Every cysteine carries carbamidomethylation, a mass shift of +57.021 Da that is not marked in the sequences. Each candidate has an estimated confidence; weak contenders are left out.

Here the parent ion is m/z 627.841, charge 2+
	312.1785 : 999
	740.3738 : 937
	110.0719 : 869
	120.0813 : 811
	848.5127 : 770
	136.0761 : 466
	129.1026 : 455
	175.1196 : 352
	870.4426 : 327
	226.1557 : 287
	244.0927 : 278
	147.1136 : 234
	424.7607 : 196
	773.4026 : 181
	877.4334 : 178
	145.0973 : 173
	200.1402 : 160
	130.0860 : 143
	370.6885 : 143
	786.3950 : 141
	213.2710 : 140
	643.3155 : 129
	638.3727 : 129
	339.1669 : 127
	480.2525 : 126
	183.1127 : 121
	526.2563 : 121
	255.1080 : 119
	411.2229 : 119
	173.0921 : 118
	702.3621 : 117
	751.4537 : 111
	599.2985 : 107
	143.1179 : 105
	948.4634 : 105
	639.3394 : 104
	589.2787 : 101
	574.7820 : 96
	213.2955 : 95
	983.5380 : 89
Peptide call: QVQIFLDYTK
Est. probability: 99%
Lower-ranked matches: none close
Modified residues: none
Formula: C59H91N13O17
Matched intensity: 28%
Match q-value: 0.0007
Organism: Danio rerio
Neutral mass: 1253.667 Da
Marked peaks: {"Imm-F": 120.0813, "y1-H2O": 129.1026, "y1-NH3": 130.0860, "Imm-Y": 136.0761, "y1": 147.1136, "a2": 200.1402, "b3-NH3": 339.1669, "y3": 411.2229, "y4": 526.2563, "y5": 639.3394, "y6": 786.3950}

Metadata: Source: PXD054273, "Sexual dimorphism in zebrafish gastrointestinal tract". The sample originates from Danio rerio. The sample: material: gastrointestinal tract. The peptides result from digestion with trypsin. MS/MS on Q Exactive HF, fragmentation by HCD.